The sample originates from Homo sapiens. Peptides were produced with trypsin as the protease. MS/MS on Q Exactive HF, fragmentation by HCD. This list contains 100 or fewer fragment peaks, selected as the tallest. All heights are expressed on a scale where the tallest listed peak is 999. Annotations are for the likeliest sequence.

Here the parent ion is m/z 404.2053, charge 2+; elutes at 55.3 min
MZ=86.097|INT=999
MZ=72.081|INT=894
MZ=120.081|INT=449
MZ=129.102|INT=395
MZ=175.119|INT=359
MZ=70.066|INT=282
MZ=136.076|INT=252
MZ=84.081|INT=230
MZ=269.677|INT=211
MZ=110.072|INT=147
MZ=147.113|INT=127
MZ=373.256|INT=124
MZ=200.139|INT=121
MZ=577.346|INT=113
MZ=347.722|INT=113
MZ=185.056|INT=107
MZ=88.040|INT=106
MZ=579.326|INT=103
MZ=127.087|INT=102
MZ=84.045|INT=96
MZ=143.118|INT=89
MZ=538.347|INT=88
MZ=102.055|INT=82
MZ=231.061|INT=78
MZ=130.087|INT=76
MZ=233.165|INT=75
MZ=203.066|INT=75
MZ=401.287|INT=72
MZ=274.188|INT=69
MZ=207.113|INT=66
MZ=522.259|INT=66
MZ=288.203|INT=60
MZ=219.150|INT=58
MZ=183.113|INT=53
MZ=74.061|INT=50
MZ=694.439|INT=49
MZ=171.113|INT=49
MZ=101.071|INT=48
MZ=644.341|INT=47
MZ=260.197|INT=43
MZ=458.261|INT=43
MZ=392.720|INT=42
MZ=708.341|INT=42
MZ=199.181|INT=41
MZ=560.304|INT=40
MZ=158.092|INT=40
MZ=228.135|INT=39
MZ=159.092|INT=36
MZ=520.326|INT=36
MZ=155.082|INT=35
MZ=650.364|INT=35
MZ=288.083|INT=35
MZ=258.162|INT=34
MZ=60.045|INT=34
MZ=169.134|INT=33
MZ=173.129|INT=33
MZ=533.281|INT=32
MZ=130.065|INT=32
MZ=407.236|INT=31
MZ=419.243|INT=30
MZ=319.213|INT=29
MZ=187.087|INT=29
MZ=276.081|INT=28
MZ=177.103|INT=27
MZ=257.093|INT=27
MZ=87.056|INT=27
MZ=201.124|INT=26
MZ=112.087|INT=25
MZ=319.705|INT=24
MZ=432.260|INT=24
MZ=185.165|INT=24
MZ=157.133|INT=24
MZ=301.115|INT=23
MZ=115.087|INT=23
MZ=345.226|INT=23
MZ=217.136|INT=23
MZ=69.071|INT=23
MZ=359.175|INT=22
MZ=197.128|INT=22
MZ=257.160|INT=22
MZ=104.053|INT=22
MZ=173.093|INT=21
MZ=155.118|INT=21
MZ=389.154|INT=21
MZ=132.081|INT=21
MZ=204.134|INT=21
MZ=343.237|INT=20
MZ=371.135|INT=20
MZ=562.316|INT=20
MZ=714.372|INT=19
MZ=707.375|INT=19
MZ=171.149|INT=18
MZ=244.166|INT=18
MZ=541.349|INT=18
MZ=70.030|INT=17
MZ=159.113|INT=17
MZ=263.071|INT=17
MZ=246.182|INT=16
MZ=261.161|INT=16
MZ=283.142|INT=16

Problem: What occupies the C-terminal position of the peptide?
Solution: It is arginine (R).

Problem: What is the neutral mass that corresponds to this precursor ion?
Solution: It is 806.396 Da, since (m/z − 1.00728) × 2 gives that value.

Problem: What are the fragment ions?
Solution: 175.119 -> y1 +R; 274.188 -> y2 +V; 373.256 -> y3 +V; 520.326 -> y4 +F; 577.346 -> y5 +G; 231.061 -> b2 +DD; 288.083 -> b3 +G; 158.092 -> y1-NH3; 257.160 -> y2-NH3; 88.040 -> a1; 203.066 -> a2; 72.081 -> imm. V; 112.087 -> imm. R-NH3; 120.081 -> imm. F

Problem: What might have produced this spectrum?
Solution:
1) DDGFVVR (prob. 0.98)

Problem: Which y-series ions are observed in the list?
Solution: y1, y2, y3, y4 and y5.

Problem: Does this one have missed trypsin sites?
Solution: Count: 0.

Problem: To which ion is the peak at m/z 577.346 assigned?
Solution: The ion at m/z 577.346 is y5, corresponding to the last 5 residues (GFVVR), charge 1+.